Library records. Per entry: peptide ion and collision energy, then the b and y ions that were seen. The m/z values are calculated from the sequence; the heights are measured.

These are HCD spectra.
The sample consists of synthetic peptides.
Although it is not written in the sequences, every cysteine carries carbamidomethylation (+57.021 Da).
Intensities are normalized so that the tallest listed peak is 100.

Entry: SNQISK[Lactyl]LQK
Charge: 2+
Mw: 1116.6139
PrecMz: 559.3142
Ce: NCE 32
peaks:
147.113 (rel. 55) y1
202.082 (rel. 41) b2
275.171 (rel. 19) y2
330.141 (rel. 42) b3
338.205 (rel. 1) y5^2
388.255 (rel. 19) y3
458.777 (rel. 1) y7^2
588.372 (rel. 14) y4
675.404 (rel. 100) y5
730.373 (rel. 2) b6
788.488 (rel. 56) y6
843.457 (rel. 1) b7
916.546 (rel. 27) y7

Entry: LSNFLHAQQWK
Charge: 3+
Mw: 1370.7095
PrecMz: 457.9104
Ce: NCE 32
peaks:
147.113 (rel. 50) y1
201.123 (rel. 36) b2
315.166 (rel. 3) b3
333.192 (rel. 28) y2
399.206 (rel. 45) y6^2
455.748 (rel. 32) y7^2
461.251 (rel. 12) y3
462.235 (rel. 13) b4
529.283 (rel. 33) y8^2
586.304 (rel. 22) y9^2
589.309 (rel. 20) y4
629.820 (rel. 100) y10^2
660.346 (rel. 42) y5
712.378 (rel. 1) b6
783.415 (rel. 4) b7
797.405 (rel. 70) y6
910.489 (rel. 25) y7
911.473 (rel. 17) b8
1057.558 (rel. 19) y8

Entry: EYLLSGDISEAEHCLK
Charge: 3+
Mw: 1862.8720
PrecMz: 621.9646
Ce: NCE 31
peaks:
147.113 (rel. 88) y1
260.197 (rel. 11) y2
293.113 (rel. 31) b2
406.197 (rel. 4) b3
519.281 (rel. 3) b4
557.286 (rel. 4) y4
629.790 (rel. 32) y11^2
663.335 (rel. 3) b6
673.306 (rel. 100) y12^2
686.329 (rel. 26) y5
729.848 (rel. 17) y13^2
757.366 (rel. 54) y6
786.390 (rel. 3) y14^2
859.391 (rel. 5) b15^2
886.409 (rel. 7) y7
891.446 (rel. 1) b8
973.441 (rel. 47) y8
1086.525 (rel. 11) y9
1178.558 (rel. 1) b11
1345.605 (rel. 7) y12
1458.689 (rel. 1) y13

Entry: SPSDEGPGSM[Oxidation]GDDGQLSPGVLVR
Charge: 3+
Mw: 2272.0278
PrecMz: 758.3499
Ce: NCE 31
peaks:
175.119 (rel. 39) y1
185.092 (rel. 10) b2
272.124 (rel. 12) b3
274.187 (rel. 5) y2
320.711 (rel. 36) y6^2
364.227 (rel. 6) y7^2
387.151 (rel. 19) b4
387.271 (rel. 13) y3
486.340 (rel. 5) y4
516.194 (rel. 26) b5
543.361 (rel. 20) y5
573.215 (rel. 9) b6
628.336 (rel. 4) y12^2
640.414 (rel. 100) y6
727.289 (rel. 7) b8
727.446 (rel. 82) y7
773.880 (rel. 1) y15^2
814.321 (rel. 9) b9
840.530 (rel. 60) y8
961.357 (rel. 2) b10
968.589 (rel. 6) y9
1025.610 (rel. 2) y10
1044.979 (rel. 4) y21^2
1093.505 (rel. 2) y22^2
1133.405 (rel. 7) b12
1255.664 (rel. 5) y12
1312.686 (rel. 1) y13
1433.512 (rel. 2) b15
1633.628 (rel. 1) b17

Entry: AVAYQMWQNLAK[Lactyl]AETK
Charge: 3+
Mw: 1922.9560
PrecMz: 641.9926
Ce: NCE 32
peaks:
147.113 (rel. 24) y1
171.113 (rel. 94) b2
189.105 (rel. 1) y3^2
242.150 (rel. 40) b3
248.160 (rel. 31) y2
324.682 (rel. 3) y5^2
360.200 (rel. 16) y6^2
377.203 (rel. 22) y3
405.213 (rel. 7) b4
416.742 (rel. 1) y7^2
448.240 (rel. 38) y4
533.272 (rel. 7) b5
648.356 (rel. 56) y5
664.312 (rel. 21) b6
719.393 (rel. 100) y6
760.382 (rel. 2) y12^2
832.477 (rel. 19) y7
841.914 (rel. 2) y13^2
850.392 (rel. 11) b7
889.433 (rel. 3) b15^2
946.520 (rel. 35) y8
978.450 (rel. 6) b8
1074.579 (rel. 15) y9
1092.493 (rel. 7) b9
1260.658 (rel. 12) y10
1391.699 (rel. 6) y11
1519.757 (rel. 1) y12

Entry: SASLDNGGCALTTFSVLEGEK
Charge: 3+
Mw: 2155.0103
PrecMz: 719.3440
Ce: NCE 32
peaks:
147.113 (rel. 41) y1
159.076 (rel. 49) b2
246.108 (rel. 27) b3
276.155 (rel. 19) y2
333.177 (rel. 45) y3
359.193 (rel. 7) b4
462.219 (rel. 24) y4
474.219 (rel. 16) b5
575.304 (rel. 66) y5
588.262 (rel. 2) b6
645.284 (rel. 1) b7
674.372 (rel. 57) y6
702.305 (rel. 10) b8
727.863 (rel. 5) y13^2
761.404 (rel. 70) y7
784.885 (rel. 2) y15^2
862.336 (rel. 9) b9
899.420 (rel. 1) y17^2
908.472 (rel. 100) y8
933.373 (rel. 23) b10
999.478 (rel. 4) y19^2
1009.520 (rel. 55) y9
1046.457 (rel. 14) b11
1110.568 (rel. 57) y10
1223.652 (rel. 10) y11
1454.720 (rel. 2) y13
1682.805 (rel. 1) y16

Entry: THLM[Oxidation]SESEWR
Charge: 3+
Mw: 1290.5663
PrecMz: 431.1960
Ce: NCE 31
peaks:
175.119 (rel. 100) y1
239.114 (rel. 31) b2
250.120 (rel. 1) b4^2
289.140 (rel. 1) y4^2
293.636 (rel. 2) b5^2
352.198 (rel. 18) b3
361.198 (rel. 45) y2
397.177 (rel. 1) y6^2
490.241 (rel. 12) y3
499.233 (rel. 15) b4
577.273 (rel. 62) y4
586.265 (rel. 14) b5
706.315 (rel. 7) y5
793.348 (rel. 4) y6